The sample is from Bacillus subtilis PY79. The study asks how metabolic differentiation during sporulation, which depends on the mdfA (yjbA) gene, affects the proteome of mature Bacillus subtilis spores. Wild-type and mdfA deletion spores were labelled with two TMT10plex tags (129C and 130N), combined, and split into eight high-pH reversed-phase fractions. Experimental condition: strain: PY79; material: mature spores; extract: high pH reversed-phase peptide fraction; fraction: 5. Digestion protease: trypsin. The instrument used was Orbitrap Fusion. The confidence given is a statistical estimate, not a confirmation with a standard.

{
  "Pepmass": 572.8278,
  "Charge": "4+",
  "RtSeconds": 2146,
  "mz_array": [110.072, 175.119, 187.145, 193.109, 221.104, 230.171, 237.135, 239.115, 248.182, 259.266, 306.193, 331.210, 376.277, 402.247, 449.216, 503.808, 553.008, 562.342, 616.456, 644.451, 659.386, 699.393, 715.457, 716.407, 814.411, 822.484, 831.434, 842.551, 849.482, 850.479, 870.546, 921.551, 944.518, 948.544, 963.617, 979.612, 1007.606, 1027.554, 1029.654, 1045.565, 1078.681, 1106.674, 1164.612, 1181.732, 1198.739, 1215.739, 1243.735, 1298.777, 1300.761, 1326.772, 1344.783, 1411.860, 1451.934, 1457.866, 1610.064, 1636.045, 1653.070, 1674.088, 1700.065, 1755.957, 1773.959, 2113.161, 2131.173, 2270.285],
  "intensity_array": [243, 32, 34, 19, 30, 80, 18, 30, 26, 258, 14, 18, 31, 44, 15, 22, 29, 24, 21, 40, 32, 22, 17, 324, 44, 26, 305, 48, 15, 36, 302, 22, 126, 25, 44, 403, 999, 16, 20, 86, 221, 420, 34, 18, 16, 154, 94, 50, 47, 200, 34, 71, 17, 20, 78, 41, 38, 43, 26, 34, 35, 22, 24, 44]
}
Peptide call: [TMT6plex]-GK[TMT6plex]PEHVHTLN[Deamidated]GSGLAVGR
Estimated confidence: secure, 99%
Could also be: none in contention
Modified residues: a TMT 6/10/11-plex tag on the N-terminus, a TMT 6/10/11-plex tag on K2 and deamidation on N10 | Mass error: +0.8 ppm | Cleavages seen: 13 of 17 | Protein match: Serine--tRNA ligase (serS, P37464) | Protein's organism: Bacillus subtilis | Order not fixed by the main ion series: G1-K2, P3-E4, S12-G13, V16-G17
Labelled peaks: 1007.606 -> b5+; 1106.674 -> b6+; 979.612 -> a5+; 716.407 -> y8+; 831.434 -> y9+; 870.546 -> b4+; 110.072 -> imm. H; 1078.681 -> a6+; 1326.772 -> b8-H2O+; 1215.739 -> a7+; 944.518 -> y10+; 1243.735 -> b7+; 1045.565 -> y11+; 230.171 -> intact tag; 842.551 -> a4+; 402.247 -> y4+; 814.411 -> y9-NH3+; 644.451 -> b2+; 1773.959 -> b13+; 1164.612 -> y12-H2O+; 1344.783 -> b8+; 1755.957 -> b13-H2O+; 659.386 -> y7+; 175.119 -> y1+; 239.115 -> internal HT; 221.104 -> internal HT-H2O; 616.456 -> a2+; 1457.866 -> b9+; 331.210 -> y3+; 237.135 -> internal HV; 1027.554 -> y11-H2O+